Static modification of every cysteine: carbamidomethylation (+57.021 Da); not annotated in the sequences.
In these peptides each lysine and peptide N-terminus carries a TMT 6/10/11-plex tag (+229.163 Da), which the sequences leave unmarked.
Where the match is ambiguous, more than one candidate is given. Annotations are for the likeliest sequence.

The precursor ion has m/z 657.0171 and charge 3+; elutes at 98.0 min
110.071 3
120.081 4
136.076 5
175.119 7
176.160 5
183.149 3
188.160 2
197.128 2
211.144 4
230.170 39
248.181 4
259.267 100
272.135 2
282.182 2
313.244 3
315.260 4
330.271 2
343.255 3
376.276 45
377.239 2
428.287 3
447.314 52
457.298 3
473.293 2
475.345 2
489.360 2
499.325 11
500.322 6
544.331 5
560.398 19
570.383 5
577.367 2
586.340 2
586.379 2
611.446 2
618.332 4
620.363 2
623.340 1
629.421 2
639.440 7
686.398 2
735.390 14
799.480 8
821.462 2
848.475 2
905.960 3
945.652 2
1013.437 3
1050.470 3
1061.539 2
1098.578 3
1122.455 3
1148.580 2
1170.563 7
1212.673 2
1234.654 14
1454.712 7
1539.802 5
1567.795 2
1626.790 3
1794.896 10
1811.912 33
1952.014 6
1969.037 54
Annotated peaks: 136.076 = Imm-Y; 175.119 = y1; 230.170 = intact tag; 272.135 = y2-NH3; 315.260 = a1; 343.255 = b1; 457.298 = b2; 620.363 = b3; 686.398 = y6; 735.390 = b4; 799.480 = y7; 848.475 = b5; 1170.563 = b8; 1234.654 = y11; 1454.712 = b11; 1539.802 = a12; 1567.795 = b12; 1626.790 = y14; 1969.037 = precursor
Leading candidate: INYDLANDLGNLLNR and a sodium ion in place of a proton (+21.982 Da), position not fixed by the fragments [probable]
Protein's organism: Bacillus subtilis | Neutral mass: 1968.029 Da

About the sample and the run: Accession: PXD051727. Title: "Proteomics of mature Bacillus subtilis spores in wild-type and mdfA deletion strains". The sample material stems from Bacillus subtilis PY79. The sample was digested using trypsin. Mass spectrometer used: Orbitrap Fusion.